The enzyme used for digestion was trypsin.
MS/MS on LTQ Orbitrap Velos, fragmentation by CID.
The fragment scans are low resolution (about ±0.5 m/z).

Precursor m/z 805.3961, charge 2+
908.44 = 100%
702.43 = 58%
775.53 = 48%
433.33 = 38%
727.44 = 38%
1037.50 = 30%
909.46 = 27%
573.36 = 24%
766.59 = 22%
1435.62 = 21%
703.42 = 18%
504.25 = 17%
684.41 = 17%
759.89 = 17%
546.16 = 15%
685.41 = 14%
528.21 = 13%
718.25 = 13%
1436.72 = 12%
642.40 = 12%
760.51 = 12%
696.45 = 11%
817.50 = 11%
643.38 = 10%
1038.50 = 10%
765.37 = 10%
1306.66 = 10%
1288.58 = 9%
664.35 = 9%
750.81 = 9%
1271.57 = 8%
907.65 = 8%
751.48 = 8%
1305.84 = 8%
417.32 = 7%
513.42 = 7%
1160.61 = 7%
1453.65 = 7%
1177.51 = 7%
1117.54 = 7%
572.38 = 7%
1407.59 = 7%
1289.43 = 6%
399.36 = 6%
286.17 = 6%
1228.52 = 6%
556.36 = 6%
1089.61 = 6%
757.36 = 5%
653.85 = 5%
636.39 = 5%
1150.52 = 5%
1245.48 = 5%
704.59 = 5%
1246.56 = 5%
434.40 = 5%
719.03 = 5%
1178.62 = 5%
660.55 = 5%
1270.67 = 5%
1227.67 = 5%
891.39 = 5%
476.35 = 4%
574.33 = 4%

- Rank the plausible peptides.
  [iTRAQ8plex]-QAC[Carbamidomethyl]EDELRER
ID confidence: very strong
Lower-ranked matches: n/a

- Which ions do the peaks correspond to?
  573.36: y(4)
702.43: y(5)
817.50: y(6)
1177.51: y(9)
433.33: b(1)
504.25: b(2)
664.35: b(3)
908.44: b(5)
1037.50: b(6)
1150.52: b(7)
1306.66: b(8)
653.85: b(8)++
1435.62: b(9)
286.17: y(2)-H2O
556.36: y(4)-NH3
684.41: y(5)-H2O
1089.61: y(8)-NH3
1160.61: y(9)-NH3
775.53: b(4)-H2O
891.39: b(5)-NH3
1288.58: b(8)-H2O
476.35: a(2)
636.39: a(3)
765.37: a(4)
434.40: b(1) 13C
574.33: y(4) 13C
703.42: y(5) 13C
909.46: b(5) 13C
1038.50: b(6) 13C
1178.62: y(9) 13C
1289.43: b(8)-H2O 13C
1436.72: b(9) 13C

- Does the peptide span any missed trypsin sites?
  Total missed: 1 (after R8).

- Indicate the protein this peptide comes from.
  E3 ubiquitin-protein ligase BRE1B (Rnf40, Q8CJB9, Rattus norvegicus), residues 67 to 76.

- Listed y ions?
  y4, y5, y6 and y9.